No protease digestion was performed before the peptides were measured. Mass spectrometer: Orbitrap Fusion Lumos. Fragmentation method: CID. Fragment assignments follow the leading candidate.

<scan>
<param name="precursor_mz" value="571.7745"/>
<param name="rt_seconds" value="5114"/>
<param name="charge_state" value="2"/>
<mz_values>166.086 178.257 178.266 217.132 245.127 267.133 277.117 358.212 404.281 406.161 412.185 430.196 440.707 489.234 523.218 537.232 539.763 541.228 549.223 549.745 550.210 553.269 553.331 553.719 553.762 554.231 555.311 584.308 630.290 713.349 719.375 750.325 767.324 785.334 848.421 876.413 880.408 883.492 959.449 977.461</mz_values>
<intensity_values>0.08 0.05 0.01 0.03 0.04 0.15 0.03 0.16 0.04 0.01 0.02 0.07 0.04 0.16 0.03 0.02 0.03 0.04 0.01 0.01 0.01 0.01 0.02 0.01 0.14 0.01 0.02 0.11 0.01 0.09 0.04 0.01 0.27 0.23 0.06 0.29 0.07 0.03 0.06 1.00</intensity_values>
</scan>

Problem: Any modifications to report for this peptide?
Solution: No, there is none to report.

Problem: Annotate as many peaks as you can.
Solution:
| m/z | ion |
|---|---|
| 166.09 | y1 +F |
| 267.13 | y2 +T |
| 430.20 | y3 +Y |
| 785.33 | y6 +PEE |
| 245.13 | b2 +FP |
| 358.21 | b3 +I |
| 584.31 | b5 +PE |
| 713.35 | b6 +E |
| 876.41 | b7 +Y |
| 977.46 | b8 +T |
| 412.19 | y3-H2O |
| 541.23 | y4-H2O |
| 767.32 | y6-H2O |
| 880.41 | y7-H2O |
| 959.45 | b8-H2O |
| 217.13 | a2 |
| 848.42 | a7 |

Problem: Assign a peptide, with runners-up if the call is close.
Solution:
1. FPIPEEYTF: confident

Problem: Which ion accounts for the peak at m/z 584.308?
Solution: Peak at m/z 584.308, assigned b5: the first 5 residues (FPIPE), charge 1+.

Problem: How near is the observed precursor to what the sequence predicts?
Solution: Compared with the calculated m/z (571.7739), the error amounts to +1.1 ppm.